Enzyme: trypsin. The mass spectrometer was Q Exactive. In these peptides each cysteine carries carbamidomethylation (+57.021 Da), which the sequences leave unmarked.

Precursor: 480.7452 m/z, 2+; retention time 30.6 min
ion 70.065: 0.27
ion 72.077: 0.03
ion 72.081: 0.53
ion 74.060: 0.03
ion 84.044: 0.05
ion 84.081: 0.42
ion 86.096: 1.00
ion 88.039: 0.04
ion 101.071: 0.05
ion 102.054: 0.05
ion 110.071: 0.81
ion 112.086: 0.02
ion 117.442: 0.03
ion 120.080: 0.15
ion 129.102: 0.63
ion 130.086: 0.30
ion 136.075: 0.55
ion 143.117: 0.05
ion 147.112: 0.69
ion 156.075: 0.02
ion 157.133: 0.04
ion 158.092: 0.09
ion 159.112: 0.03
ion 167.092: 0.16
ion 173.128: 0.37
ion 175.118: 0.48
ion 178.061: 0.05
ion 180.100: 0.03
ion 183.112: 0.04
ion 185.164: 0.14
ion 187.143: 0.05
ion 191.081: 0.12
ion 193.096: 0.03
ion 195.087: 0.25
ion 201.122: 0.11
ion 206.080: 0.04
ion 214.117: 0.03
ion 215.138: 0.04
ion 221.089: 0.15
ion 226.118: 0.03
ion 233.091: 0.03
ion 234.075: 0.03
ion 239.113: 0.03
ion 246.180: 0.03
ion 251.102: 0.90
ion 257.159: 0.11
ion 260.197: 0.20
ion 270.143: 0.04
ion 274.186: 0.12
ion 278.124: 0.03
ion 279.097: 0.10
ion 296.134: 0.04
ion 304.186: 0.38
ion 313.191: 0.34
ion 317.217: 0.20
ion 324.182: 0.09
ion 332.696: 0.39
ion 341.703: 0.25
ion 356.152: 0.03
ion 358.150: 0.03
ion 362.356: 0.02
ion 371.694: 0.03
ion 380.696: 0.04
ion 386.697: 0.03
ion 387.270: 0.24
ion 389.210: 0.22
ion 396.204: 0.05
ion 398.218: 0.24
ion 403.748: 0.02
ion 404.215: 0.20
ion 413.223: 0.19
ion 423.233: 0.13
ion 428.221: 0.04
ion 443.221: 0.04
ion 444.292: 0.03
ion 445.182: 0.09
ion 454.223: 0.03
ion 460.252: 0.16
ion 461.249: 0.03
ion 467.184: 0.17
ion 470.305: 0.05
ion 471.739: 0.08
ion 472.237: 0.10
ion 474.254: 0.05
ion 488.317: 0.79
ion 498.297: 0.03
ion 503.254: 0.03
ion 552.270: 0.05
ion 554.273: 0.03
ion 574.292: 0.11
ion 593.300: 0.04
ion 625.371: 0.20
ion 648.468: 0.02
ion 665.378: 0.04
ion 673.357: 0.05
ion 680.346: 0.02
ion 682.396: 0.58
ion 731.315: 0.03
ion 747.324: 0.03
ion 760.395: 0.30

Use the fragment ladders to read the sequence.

The precursor sits at m/z 480.7452 with charge 2+, so the neutral mass is 959.476 Da.

Stepping through the y ions from the C-terminus, beginning from water plus a proton (19.018):
y1 175.118: +156.100 = R
y2 274.186: +99.068 = V
y3 387.270: +113.084 = L/I
y4 488.317: +101.047 = T
y5 625.371: +137.054 = H
y6 682.396: +57.025 = G
End of the y ladder to MH+: 278.09 = perhaps D + Y, or M + M(+15.99) (order unknown)

Putting the steps together: {278.09}GHTLVR. This is not a full sequence. L stands for leucine or isoleucine, which have the same mass.

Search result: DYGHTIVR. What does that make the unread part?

- DY: calculated 278.090, observed 278.09
Peptide mass: 959.482 Da (calculated).

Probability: 0.90
Labelled peaks:
- y1, 175.118
- y2, 274.186
- y3, 387.270
- y4, 488.317
- y5, 625.371
- y5(2+), 313.191
- y6, 682.396
- y6(2+), 341.703
- y7(2+), 423.233
- b2, 279.097
- y1-17, 158.092
- y2-17, 257.159
- y4-18, 470.305
- y5-18(2+), 304.186
- y6-18(2+), 332.696
- a1, 88.039
- a2, 251.102
- precursor-18(2+), 471.739
- precursor-17(2+), 472.237
- int GH-28, 167.092
- int TI-28, 187.143
- int YG-28, 193.096
- int GH, 195.087
- int TI, 215.138
- int YG, 221.089
- int HT, 239.113
- int GHT-18, 278.124
- int GHT, 296.134
- int YGH, 358.150
- V immonium, 72.081
- T immonium, 74.060
- L/I immonium, 86.096
- H immonium, 110.071
- R-17 immonium, 112.086
- Y immonium, 136.075